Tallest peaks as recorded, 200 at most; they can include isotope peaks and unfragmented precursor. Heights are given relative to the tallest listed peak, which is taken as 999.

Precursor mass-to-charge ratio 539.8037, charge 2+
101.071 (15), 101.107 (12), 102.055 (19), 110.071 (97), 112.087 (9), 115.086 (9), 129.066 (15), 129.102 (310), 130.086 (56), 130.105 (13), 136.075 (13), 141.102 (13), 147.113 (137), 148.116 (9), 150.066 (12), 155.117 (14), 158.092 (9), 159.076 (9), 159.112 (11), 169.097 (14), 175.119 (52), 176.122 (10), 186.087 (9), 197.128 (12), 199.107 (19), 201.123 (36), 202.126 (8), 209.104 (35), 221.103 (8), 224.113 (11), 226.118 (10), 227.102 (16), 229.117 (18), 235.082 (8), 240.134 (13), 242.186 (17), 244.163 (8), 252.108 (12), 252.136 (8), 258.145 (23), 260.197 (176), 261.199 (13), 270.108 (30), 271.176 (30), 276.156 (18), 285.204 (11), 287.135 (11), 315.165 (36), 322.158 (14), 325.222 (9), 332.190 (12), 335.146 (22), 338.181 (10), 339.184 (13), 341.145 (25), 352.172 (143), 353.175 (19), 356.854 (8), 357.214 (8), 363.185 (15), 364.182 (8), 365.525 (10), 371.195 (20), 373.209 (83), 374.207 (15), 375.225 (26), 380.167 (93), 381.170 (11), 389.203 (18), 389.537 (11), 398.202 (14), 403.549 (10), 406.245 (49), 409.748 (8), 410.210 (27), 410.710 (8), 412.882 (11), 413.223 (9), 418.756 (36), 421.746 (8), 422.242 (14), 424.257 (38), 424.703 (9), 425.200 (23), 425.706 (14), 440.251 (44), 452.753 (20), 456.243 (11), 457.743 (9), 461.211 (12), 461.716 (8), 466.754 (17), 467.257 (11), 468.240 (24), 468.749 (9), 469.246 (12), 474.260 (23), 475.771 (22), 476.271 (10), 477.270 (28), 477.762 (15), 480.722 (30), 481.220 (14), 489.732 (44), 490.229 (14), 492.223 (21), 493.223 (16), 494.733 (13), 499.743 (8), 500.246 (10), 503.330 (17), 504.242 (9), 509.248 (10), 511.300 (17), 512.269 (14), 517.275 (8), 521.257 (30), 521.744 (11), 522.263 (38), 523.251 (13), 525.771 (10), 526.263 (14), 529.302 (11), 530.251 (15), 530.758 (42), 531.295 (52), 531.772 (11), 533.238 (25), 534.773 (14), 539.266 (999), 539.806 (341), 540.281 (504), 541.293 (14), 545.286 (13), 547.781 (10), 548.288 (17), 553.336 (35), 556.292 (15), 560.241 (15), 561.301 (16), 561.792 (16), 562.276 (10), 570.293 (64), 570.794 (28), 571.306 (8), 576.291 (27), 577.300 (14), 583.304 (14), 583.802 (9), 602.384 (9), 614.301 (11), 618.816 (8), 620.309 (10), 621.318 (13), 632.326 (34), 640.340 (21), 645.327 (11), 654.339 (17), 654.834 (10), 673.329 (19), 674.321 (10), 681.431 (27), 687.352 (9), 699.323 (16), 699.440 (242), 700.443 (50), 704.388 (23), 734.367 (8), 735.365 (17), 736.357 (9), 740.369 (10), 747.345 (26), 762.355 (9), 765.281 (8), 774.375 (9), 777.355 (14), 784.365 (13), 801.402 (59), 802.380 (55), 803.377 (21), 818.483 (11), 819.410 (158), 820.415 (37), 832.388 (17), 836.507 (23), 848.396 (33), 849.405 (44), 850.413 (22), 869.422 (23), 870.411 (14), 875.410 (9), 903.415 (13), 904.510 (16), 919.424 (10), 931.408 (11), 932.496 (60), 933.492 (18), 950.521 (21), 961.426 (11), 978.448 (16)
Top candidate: GANHPVKDLK (prob. 0.99)
Formula: C47H79N15O14
Precursor mass error: -0.2 ppm
Matched intensity: 40%
Bonds covered: 9 of 9
Source protein: Carbamoyl phosphate synthase small chain (carA, B2URJ0)
Stretches of unproven order: none
Explained peaks: y1 (147.113) | y2 (260.197) | y3 (375.225) | y4 (503.330) | y5 (602.384) | y6 (699.440) | y7 (836.507) | y7++ (418.756) | y8++ (475.771) | y9++ (511.300) | b2 (129.066) | b4 (380.167) | b6 (576.291) | b7 (704.388) | b8 (819.410) | b8++ (410.210) | b9 (932.496) | b9++ (466.754) | y1-H2O (129.102) | y1-NH3 (130.086) | y2-H2O (242.186) | y3-H2O (357.214) | y6-H2O (681.431) | y7-H2O (818.483) | y7-H2O++ (409.748) | b7-NH3 (687.352) | b8-H2O (801.402) | b8-NH3 (802.380) | b9-H2O++ (457.743) | a2 (101.071) | a4 (352.172) | parent-NH3++ (531.295) | parent++ (539.806) | internal-PVK (325.222) | internal-PVKD (440.251) | internal-PVKDL (553.336) | immonium K (101.107) | immonium H (110.071) | y1-H2O isotope (130.105) | y1 isotope (148.116) | y2 isotope (261.199) | a4 isotope (353.175) | b4 isotope (381.170) | b8++ isotope (410.710) | b9++ isotope (467.257) | y8++ isotope (476.271) | b6 isotope (577.300) | y6 isotope (700.443) | b8-NH3 isotope (803.377) | b8 isotope (820.415) | b9 isotope (933.492)

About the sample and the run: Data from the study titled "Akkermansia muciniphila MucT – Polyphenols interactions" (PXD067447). The sample was obtained from Akkermansia muciniphila ATCC BAA-835. Experimental condition: strain: MucT (ATCC BAA-835); material: cells; medium: basal medium; treatment: vehicle control; time: 21 h. The digest was prepared with trypsin. MS instrument: Orbitrap Exploris 480 | fragmentation: HCD.